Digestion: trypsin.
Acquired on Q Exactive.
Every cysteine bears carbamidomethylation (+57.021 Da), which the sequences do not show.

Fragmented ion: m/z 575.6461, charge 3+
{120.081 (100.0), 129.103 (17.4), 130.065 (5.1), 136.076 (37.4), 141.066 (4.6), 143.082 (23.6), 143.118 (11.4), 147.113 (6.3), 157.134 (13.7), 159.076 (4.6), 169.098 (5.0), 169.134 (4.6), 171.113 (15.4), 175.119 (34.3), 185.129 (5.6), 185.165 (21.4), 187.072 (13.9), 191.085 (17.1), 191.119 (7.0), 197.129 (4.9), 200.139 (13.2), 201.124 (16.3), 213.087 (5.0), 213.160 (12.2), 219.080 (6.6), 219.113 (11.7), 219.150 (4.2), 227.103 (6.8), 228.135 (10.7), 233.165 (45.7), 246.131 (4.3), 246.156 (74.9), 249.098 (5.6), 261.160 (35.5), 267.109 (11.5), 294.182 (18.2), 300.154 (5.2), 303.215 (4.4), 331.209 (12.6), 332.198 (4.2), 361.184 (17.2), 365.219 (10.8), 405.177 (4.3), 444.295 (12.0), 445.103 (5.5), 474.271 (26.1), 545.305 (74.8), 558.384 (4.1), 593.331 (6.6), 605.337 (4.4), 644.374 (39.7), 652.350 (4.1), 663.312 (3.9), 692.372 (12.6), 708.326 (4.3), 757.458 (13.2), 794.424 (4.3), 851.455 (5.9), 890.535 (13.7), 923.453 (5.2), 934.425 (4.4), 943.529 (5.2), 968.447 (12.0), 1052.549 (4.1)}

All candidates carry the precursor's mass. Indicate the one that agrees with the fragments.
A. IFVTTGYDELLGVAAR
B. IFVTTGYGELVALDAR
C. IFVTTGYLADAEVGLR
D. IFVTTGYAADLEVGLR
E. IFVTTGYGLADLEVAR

B, IFVTTGYGELVALDAR.

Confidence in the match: confident
What each peak is: 120.08 immonium F, 136.08 immonium Y, 141.07 int(TG-H2O), 143.12 int(VA-CO), 157.13 int(AL-CO), 159.08 int(TG), 171.11 int(VA), 175.12 y1, 185.13 int(AL), 185.17 int(LV-CO), 187.07 int(GE), 201.12 int(VT), 213.16 int(LV), 233.17 a2, 246.16 y2, 261.16 b2, 300.15 int(GEL), 361.18 y3, 474.27 y4, 545.31 y5, 644.37 y6, 757.46 y7, 943.53 y9